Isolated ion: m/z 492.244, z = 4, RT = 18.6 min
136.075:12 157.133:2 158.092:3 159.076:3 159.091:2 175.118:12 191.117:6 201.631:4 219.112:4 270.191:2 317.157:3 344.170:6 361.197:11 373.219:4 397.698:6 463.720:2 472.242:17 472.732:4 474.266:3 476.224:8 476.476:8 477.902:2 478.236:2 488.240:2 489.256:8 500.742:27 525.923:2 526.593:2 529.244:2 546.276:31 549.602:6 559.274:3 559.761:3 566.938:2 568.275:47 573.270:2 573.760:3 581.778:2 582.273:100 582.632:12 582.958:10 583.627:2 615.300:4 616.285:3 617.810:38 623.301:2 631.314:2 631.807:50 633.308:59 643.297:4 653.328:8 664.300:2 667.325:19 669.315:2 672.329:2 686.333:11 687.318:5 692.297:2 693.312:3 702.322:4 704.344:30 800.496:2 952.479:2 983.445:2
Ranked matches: {"RLSDAERDGYVASGQWR": 0.99}
Modified residues: none
Calculated monoisotopic mass: 1964.9453 Da
Intensity explained: 64%
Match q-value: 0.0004
Protein: dTTP/UTP pyrophosphatase (CC_2342, Q9A5V5)
Protein's organism: Caulobacter vibrioides
Precursor neutral mass: 1964.947 Da
Residues the ladder does not order: R1-L2, S3-E6, R7-G9
Peak assignments:
mz,ion
136.075,imm Y
158.092,y_1-NH3
159.076,int. AS
159.091,imm W
175.118,y_1
270.191,b_2
317.157,y_5++
344.170,y_2-NH3
361.197,y_2
463.720,b_8-NH3++
489.256,y_3
500.742,b_9++
529.244,y_4-NH3
546.276,y_4
573.270,b_10-H2O++
573.760,b_10-NH3++
582.273,b_10++
615.300,y_5-H2O
616.285,y_5-NH3
631.807,b_11++
633.308,y_5
667.325,b_12++
672.329,b_6
686.333,y_6-H2O
687.318,y_6-NH3
702.322,b_13-NH3++
704.344,y_6
983.445,b_9-NH3

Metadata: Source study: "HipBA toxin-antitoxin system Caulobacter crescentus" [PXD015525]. The sample material stems from Caulobacter vibrioides NA1000. Recorded for this sample: strain: NA1000; material: cells; genotype: wild type; time: exponential phase; medium: PYE; extract: SCX fraction, IMAC phosphopeptide enrichment. The digest was prepared with trypsin. How were the spectra acquired? On Q Exactive, using HCD.